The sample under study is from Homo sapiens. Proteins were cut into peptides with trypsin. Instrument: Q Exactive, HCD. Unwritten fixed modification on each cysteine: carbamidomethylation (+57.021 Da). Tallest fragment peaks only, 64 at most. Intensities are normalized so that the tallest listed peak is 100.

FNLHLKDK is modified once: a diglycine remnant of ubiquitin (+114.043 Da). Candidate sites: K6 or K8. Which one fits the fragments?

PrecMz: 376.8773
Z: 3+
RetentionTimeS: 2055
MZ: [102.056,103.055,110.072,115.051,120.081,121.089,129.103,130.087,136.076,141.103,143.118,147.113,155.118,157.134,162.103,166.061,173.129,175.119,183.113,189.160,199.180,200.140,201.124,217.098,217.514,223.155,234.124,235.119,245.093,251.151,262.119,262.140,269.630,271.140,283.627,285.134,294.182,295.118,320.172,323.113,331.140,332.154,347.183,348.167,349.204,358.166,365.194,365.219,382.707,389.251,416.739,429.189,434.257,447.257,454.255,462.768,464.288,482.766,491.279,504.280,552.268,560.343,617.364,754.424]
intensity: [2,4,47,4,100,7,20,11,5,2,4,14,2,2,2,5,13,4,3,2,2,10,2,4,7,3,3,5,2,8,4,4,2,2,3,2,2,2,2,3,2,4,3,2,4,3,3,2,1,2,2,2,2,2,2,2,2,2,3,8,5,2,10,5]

Judged by y1 at 147.113 and y2 at 262.140, the fit is to K6 and not to K8. The peptide is FNLHLK[GG]DK; the site is K6.

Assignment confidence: 99%
Peak assignments:
120.081 → imm(F)
110.072 → imm(H)
129.103 → y1-H2O
147.113 → y1
130.087 → y1-NH3
617.364 → y4
504.280 → y3
251.151 → internal LH
754.424 → y5
262.140 → y2
262.119 → b2
223.155 → internal LH-CO
365.194 → internal NLH
234.124 → a2
491.279 → y7²⁺
434.257 → y6²⁺
482.766 → y7-NH3²⁺
245.093 → b2-NH3